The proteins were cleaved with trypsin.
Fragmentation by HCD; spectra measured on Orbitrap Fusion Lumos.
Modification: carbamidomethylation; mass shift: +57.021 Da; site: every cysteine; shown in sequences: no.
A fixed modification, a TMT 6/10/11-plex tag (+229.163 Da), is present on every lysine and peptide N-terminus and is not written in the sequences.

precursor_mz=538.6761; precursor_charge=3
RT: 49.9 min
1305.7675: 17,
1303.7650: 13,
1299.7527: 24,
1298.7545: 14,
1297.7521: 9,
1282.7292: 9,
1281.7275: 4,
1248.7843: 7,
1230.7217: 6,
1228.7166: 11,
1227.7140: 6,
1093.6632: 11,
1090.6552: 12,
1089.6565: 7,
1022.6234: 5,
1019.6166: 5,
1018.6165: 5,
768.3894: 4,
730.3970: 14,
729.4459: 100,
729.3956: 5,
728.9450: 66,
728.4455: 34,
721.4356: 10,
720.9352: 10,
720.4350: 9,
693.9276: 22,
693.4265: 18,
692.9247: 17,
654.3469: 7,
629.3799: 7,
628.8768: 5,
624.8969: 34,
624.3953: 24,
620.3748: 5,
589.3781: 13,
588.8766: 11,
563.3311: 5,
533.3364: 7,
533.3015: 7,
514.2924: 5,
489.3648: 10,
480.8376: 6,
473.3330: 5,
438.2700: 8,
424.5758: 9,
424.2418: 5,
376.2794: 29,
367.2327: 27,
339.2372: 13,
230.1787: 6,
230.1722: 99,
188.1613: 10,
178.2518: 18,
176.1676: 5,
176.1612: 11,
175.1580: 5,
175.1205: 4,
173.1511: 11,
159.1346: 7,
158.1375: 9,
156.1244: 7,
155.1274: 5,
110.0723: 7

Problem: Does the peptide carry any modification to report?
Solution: Nope.

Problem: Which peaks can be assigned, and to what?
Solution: 376.2794: y1, 489.3648: y2, 480.8376: y4²⁺, 588.8766: y6²⁺, 624.3953: y7²⁺, 367.2327: b1, 438.2700: b2, 654.3469: b4, 768.3894: b5, 563.3311: b6²⁺, 339.2372: a1, 110.0723: imm(H), 230.1722: whole tag, 589.3781: y6²⁺ iso1, 624.8969: y7²⁺ iso1

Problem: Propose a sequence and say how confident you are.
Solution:
1) HASENKLK	99%

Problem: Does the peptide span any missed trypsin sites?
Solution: Missed cleavage count: 1; located after K6.

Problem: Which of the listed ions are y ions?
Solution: y1, y2, y4, y6 and y7.